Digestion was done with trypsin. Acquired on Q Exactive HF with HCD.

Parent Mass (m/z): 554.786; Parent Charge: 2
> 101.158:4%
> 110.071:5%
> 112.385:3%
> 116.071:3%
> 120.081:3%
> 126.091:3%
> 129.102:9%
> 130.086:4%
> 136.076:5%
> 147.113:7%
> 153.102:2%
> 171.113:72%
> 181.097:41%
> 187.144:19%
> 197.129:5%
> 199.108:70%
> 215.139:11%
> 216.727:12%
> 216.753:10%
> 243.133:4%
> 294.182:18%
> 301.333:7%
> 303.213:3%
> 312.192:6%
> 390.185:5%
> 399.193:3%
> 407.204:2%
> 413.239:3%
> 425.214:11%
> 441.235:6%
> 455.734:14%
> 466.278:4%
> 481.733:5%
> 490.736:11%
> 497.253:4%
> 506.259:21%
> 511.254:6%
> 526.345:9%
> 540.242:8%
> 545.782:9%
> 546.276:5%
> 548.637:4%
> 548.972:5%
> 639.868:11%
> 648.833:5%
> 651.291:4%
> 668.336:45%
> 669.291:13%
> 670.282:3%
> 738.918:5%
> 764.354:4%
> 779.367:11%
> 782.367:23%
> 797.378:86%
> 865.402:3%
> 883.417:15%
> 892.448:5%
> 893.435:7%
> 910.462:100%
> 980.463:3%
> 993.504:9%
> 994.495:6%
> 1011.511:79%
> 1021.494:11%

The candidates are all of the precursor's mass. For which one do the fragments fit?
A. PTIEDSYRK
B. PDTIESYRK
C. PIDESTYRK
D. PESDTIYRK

A fits best.

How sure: near certain
What each peak is: y1-H2O+ 129.102; y1-NH3+ 130.086; imm Y 136.076; y1+ 147.113; a2+ 171.113; b2-H2O+ 181.097; internal TI-CO 187.144; internal TI-H2O 197.129; b2+ 199.108; internal TI 215.139; internal IE 243.133; b3-H2O+ 294.182; y2+ 303.213; b3+ 312.192; y6-H2O++ 390.185; y6++ 399.193; internal SYR 407.204; a4+ 413.239; b4+ 441.235; y7++ 455.734; y3+ 466.278; b8++ 481.733; y8-H2O++ 497.253; y8++ 506.259; parent-H2O++ 545.782; parent-NH3++ 546.276; y5+ 668.336; y6-H2O+ 779.367; y6+ 797.378; y7-H2O+ 892.448; y7-NH3+ 893.435; y7+ 910.462; y8-H2O+ 993.504; y8+ 1011.511